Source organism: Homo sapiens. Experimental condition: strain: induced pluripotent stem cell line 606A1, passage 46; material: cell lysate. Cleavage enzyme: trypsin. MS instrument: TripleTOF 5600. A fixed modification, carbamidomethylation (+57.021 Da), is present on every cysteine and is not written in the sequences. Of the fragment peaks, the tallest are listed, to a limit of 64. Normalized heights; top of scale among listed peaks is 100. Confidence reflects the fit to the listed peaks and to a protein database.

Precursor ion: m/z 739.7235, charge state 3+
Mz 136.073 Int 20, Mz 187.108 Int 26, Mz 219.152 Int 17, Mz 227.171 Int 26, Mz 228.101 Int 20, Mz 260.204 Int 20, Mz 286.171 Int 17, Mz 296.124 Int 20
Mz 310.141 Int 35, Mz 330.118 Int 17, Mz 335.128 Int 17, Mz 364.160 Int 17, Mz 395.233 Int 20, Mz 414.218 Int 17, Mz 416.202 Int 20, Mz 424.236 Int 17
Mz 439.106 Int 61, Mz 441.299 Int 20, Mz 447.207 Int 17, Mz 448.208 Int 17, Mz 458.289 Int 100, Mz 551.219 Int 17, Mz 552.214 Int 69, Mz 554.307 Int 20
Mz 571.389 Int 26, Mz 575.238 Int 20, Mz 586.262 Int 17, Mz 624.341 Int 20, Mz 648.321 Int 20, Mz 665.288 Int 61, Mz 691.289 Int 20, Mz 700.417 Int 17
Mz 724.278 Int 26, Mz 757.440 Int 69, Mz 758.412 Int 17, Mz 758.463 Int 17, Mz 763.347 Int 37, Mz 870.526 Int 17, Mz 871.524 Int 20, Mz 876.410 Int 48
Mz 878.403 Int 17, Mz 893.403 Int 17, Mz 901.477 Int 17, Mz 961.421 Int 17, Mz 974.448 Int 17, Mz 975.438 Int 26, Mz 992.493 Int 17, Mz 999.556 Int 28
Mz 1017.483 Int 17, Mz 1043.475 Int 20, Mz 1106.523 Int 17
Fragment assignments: y4 458.29; y5 +I 571.39; y6 +E 700.42; y7 +G 757.44; y8 +L 870.53; y9 +E 999.56; b4 552.21; b5 +I 665.29; b8-H2O 974.45; Imm-Y 136.07
Peptide: CYDIIPETLLELGEIPTLK (high, 90%)
PTMs: only the fixed ones | Precursor mass error: -7.4 ppm | Backbone bonds with an ion: 8 of 18 | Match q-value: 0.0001 | Protein match: S-phase kinase-associated protein 2 (SKP2, Q13309) | Species: Homo sapiens | Observed mass: 2216.149 Da | Stretches of unproven order: C1-I4, P6-L10, P16-K19